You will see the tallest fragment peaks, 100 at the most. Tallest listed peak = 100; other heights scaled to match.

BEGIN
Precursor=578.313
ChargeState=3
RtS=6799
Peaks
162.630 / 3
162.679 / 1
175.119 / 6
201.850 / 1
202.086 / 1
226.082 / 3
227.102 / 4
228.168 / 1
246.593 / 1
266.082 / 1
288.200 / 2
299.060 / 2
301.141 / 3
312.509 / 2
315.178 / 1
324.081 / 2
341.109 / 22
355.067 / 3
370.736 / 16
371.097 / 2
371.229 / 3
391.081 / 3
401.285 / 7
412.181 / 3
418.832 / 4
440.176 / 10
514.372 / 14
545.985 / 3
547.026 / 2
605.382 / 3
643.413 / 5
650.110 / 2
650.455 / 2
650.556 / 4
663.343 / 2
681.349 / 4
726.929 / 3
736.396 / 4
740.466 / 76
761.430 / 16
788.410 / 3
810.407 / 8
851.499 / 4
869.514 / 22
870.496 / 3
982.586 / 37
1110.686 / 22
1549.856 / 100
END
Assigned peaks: y(1) +R (175.119) | y(2) +L (288.200) | y(3) +L (401.285) | y(4) +I (514.372) | y(5) +E (643.413) | y(6) +P (740.466) | y(6)++ (370.736) | y(7) +E (869.514) | y(8) +L (982.586) | y(9) +K (1110.686) | y(10)++ +V (605.382) | y(12)++ +QD (726.929) | y(7)-H2O (851.499) | y(13)-H3PO4++ (761.430) | int EP (227.102) | int KLE (371.229)
Candidates, best first:
1. IS[+79.9663]QDVKLEPEILLR: 99%
Formula: C74H130N19O26P; Calculated monoisotopic mass: 1731.9172 Da; Intensity explained: 53%; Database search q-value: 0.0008; Precursor neutral mass: 1731.917 Da; Termini: one end was not made by the enzyme

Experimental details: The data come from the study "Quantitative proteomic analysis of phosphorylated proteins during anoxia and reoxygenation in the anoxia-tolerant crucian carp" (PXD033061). Derived from Carassius carassius. Cleaved with trypsin. Recorded on Q Exactive.